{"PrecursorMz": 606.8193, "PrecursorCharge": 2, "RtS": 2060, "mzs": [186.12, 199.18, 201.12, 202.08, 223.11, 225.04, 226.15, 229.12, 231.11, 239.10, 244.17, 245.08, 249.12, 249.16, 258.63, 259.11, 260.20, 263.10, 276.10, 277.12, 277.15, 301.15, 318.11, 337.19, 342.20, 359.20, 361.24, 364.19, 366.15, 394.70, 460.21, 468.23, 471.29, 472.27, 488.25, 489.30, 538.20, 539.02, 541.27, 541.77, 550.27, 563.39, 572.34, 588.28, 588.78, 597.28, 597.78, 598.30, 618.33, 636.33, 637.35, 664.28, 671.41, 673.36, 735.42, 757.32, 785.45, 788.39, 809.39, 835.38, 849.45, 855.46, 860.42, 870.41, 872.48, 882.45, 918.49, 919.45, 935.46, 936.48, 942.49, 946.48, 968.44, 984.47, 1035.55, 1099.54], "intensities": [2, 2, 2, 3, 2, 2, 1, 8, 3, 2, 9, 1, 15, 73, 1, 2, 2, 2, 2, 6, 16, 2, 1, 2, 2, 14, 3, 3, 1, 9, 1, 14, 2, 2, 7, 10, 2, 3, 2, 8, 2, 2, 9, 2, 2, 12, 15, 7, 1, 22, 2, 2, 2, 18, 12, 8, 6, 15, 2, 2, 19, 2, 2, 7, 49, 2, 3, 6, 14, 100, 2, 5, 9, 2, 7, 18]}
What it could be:
- LYSNVM(ox)QTLK | confident, 99%
PTMs: oxidation on M6
Calculated monoisotopic mass: 1211.6220 Da
Bond coverage: 8 of 9
Peak identities: 202.08: internal-SN, 249.16: a2, 260.20: y2, 276.10: internal-M(ox)Q, 277.15: b2, 301.15: internal-SNV, 359.20: y6-H2O^2, 361.24: y3, 364.19: b3, 471.29: y4-H2O, 472.27: y4-NH3, 489.30: y4, 541.27: y9-H2O^2, 541.77: y9-NH3^2, 550.27: y9^2, 572.34: y5-CH4SO, 598.30: precursor-NH3^2, 618.33: y5-H2O, 636.33: y5, 671.41: y6-CH4SO, 735.42: y6, 785.45: y7-CH4SO, 835.38: b7-NH3, 849.45: y7, 872.48: y8-CH4SO, 919.45: y8-NH3, 936.48: y8, 1035.55: y9-CH4SO, 1099.54: y9

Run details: The sample under study is from Homo sapiens. The sample: material: exosomes (extracellular vesicles) from AML blasts; clinical group: acute myeloid leukemia; method: LC-MS/MS, Q Exactive. Protein digestion was performed with trypsin. The technique used to fragment the peptides was HCD.